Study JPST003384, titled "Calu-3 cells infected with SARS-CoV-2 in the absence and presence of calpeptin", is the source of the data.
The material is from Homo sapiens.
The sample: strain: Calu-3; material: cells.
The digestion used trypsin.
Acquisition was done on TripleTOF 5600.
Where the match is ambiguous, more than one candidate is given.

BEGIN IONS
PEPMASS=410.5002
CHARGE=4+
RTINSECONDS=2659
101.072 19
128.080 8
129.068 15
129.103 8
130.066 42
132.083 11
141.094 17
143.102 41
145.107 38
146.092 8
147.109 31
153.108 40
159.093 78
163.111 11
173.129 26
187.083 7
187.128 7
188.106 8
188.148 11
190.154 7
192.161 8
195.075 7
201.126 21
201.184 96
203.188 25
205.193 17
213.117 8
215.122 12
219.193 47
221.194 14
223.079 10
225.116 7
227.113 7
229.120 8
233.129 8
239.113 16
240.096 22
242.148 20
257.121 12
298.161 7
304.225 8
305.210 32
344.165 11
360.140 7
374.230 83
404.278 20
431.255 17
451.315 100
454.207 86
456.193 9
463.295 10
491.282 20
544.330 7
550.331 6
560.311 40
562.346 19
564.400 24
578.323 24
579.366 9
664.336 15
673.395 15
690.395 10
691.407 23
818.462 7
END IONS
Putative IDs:
* [+304.2054]-WSLLQQQK[+304.2054]	99%
Modifications: an iTRAQ 8-plex tag on the N-terminus and an iTRAQ 8-plex tag on K8
Calculated monoisotopic mass: 1637.9714 Da
Error: +0.1 ppm
Explained intensity: 29%
Bond coverage: 5 of 7
Protein match: Keratin, type II cytoskeletal 8 (KRT8, P05787)
Location: 123-130
Order not fixed by the main ion series: L4-Q6
Fragment matches: 101.072 Q immonium, 159.093 W immonium, 305.210 cleaved tag, 451.315 y1, 463.295 a1, 491.282 b1, 550.331 a2, 560.311 b2-H2O, 562.346 y2-NH3, 578.323 b2, 579.366 y2, 673.395 b3-H2O, 690.395 y3-NH3, 691.407 b3, 818.462 y4-NH3